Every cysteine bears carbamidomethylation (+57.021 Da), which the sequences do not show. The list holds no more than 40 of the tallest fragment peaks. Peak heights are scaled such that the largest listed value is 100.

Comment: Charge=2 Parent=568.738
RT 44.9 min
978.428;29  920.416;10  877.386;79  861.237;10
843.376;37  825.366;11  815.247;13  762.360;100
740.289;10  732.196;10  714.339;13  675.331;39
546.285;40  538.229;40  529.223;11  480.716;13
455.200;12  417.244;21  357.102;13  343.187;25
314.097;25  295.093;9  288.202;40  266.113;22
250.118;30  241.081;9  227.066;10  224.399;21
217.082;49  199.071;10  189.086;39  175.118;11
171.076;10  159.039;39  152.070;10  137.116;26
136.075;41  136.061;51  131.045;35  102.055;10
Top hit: (carb)-DTDSEEEIR (99%)
Mods: carbamylation on the N-terminus
Chemical formula: C43H69N13O23
Calculated mass: 1135.4629 Da
Share of listed intensity explained: 55%
Observed mass: 1135.461 Da
Residues whose order the peaks leave open: none
Matched peaks:
102.055: imm. E
131.045: a1
159.039: b1
175.118: y1
189.086: internal-TD-CO
199.071: internal-TD-H2O
217.082: internal-TD
288.202: y2
357.102: b3-H2O
417.244: y3
480.716: y8-H2O^2
546.285: y4
675.331: y5
762.360: y6
877.386: y7
978.428: y8

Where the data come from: The biological source of the sample is Homo sapiens. Sample details: material: cells; strain: 143B.TK- and its rho0 derivative (mixed); method: SILAC labelling, Q Exactive; silac mix: rho0 cells versus parental 143B.TK- cells; fraction: pH 3. The peptides result from digestion with trypsin. Fragmentation | HCD.